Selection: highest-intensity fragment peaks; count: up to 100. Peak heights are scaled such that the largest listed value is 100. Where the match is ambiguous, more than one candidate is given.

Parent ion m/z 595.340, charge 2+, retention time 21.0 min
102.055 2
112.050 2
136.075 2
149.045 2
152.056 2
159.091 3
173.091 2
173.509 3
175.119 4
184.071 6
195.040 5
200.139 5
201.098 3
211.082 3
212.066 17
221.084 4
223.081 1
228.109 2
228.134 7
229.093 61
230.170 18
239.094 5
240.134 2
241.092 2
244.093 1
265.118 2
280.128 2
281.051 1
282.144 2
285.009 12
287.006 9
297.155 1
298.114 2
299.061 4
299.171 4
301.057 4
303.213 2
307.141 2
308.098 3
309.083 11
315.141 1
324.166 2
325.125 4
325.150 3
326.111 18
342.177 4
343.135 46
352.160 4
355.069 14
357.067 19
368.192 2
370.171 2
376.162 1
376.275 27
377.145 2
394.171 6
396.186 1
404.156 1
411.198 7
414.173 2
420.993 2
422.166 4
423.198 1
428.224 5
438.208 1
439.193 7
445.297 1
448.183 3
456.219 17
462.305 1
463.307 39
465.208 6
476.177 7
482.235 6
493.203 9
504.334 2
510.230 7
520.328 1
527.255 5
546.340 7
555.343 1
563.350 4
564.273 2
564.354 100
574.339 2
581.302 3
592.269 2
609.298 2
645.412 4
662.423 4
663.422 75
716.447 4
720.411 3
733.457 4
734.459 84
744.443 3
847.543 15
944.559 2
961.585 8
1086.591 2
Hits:
1) NNNLAVTSK[TMT6plex] [very strong]
Mods: a TMT 6/10/11-plex tag on K9; Formula: C47[13C]4H89N14[15N]O17; Share of listed intensity explained: 71%; Backbone bonds with an ion: 7 of 8; Protein match: V-type proton ATPase subunit C 1 (ATP6V1C1, P21283); Position in protein: 29-37; Order taken from the database: none
Peak annotations:
y1: 376.275
y2: 463.307
y3: 564.354
y4: 663.422
y5: 734.459
y6: 847.543
y7: 961.585
b2: 229.093
b3: 343.135
b4: 456.219
b5: 527.255
y2-H2O: 445.297
y3-H2O: 546.340
y4-H2O: 645.412
y5-H2O: 716.447
y7-NH3: 944.559
b2-H2O: 211.082
b2-NH3: 212.066
b3-H2O: 325.125
b3-NH3: 326.111
b4-H2O: 438.208
b4-NH3: 439.193
b5-NH3: 510.230
b6-NH3: 609.298
a2: 201.098
a3: 315.141
a4: 428.224
int(NL-CO): 200.139
int(NL): 228.134
int(NLA): 299.171
int(NNL): 342.177
cleaved tag: 230.170

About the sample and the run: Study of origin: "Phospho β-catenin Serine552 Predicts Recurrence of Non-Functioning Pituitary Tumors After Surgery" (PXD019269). Taxonomy: Homo sapiens. The sample: material: pituitary tumour tissue; clinical group: non-functioning pituitary tumour; extract: TiO2 phosphopeptide enrichment; tmt channels: non-invasive/non-recurrent (126), invasive (127, 129), recurrent (130); fraction: bRPLC fraction 11. The digesting enzyme was trypsin. Instrument: LTQ Orbitrap; fragmentation: HCD.